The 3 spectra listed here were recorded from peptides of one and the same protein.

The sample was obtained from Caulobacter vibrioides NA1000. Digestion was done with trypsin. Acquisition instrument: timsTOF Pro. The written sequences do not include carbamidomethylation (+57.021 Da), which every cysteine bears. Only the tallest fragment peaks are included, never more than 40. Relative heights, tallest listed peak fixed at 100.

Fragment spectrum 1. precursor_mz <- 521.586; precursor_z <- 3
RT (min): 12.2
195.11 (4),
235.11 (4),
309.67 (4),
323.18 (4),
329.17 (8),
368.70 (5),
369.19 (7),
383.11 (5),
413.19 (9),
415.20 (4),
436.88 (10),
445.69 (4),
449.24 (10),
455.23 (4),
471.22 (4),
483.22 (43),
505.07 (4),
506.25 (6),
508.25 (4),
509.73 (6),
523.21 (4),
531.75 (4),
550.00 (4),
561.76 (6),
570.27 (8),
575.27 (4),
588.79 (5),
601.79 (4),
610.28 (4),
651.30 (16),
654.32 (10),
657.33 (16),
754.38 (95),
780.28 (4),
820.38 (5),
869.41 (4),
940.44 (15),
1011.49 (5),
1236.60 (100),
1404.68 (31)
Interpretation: SAPAPQAADPHAHHR, probability 99%
Identified fragments: y5++ 329.17, y3 449.24, internal HAHH 483.22, y9++ 506.25, y10-NH3++ 561.76, y10++ 570.27, y11-NH3++ 610.28, y12++ 654.32, y5 657.33, y6 754.38, y7 869.41, y8 940.44, y9 1011.49, y11 1236.60, y13 1404.68

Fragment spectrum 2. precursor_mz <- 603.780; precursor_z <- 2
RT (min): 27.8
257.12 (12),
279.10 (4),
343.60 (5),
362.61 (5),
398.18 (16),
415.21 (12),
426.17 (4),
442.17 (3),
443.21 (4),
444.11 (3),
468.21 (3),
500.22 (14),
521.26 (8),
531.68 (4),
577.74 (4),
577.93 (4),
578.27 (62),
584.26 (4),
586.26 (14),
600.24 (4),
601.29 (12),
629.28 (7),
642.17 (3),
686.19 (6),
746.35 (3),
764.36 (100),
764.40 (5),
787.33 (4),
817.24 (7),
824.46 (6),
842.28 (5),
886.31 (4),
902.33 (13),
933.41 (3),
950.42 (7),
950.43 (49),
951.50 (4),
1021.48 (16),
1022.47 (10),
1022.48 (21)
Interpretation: GQAWWGTDASK, probability 99%
Identified fragments: b3 257.12, a4 415.21, b4-NH3 426.17, b4 443.21, y5 521.26, y6 578.27, a5 601.29, b5 629.28, y7-H2O 746.35, y7 764.36, y8-NH3 933.41, y8 950.43, y9 1021.48

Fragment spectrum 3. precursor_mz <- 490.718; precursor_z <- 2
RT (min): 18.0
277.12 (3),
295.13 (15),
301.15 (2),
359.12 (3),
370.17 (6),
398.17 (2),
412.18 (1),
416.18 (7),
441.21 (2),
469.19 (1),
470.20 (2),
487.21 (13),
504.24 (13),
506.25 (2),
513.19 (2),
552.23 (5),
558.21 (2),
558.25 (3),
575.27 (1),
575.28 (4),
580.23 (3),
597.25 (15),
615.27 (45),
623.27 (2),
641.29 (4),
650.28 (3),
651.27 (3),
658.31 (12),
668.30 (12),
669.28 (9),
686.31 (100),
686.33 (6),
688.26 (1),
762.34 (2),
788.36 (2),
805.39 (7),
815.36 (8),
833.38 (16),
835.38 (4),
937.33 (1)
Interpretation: KGDDAQAFE, probability 99%
Identified fragments: y2-H2O 277.12, y2 295.13, b3 301.15, internal GDDA 359.12, b4-H2O 398.17, b4 416.18, b5 487.21, b6 615.27, a7 658.31, b7-H2O 668.30, b7-NH3 669.28, b7 686.31, a8 805.39, b8-H2O 815.36, b8 833.38

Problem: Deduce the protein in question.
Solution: Copper resistance protein B (CCNA_01016, A0A0H3C699).

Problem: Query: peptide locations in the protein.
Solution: SAPAPQAADPHAHHR (19-33), KGDDAQAFE (124-132), GQAWWGTDASK (133-143).

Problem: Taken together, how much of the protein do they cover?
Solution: Covered: 35 of 302 residues = 12%.